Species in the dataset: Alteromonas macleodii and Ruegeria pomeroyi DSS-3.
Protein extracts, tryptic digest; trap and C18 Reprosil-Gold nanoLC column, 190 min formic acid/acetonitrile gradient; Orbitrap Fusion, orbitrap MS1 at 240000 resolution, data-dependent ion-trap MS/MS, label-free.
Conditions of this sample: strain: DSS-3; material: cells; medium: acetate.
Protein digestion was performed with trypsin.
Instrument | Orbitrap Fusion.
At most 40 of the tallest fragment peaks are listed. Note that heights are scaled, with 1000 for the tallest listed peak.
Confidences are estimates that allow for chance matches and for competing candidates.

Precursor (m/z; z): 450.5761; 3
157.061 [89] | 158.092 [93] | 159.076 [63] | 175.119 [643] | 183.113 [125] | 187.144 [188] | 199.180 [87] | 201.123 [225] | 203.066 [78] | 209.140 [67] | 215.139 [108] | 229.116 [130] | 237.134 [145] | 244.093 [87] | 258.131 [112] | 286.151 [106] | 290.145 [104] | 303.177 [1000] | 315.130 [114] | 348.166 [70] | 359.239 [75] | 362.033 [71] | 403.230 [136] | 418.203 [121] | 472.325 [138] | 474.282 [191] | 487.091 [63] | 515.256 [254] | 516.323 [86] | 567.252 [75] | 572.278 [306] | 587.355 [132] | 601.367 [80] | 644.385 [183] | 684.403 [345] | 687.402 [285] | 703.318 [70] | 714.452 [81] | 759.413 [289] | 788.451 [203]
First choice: SDQVHVPALLDR 99%
Modified residues: none | Chemical formula: C58H96N18O19 | Theoretical neutral mass: 1348.7099 Da | Cleavages seen: 7 of 11 | Source protein: N-terminal double-transmembrane domain protein (SPO0137, Q5LWT0) | Protein's organism: Ruegeria pomeroyi | Neutral mass: 1348.706 Da | Order not shown by the fragments: S1-D2, Q3-H5, A8-L9
Ions assigned:
y1-NH3 158.092
y1 175.119
b2 203.066
y2 290.145
y3 403.230
b5 567.252
y5 587.355
y6 684.403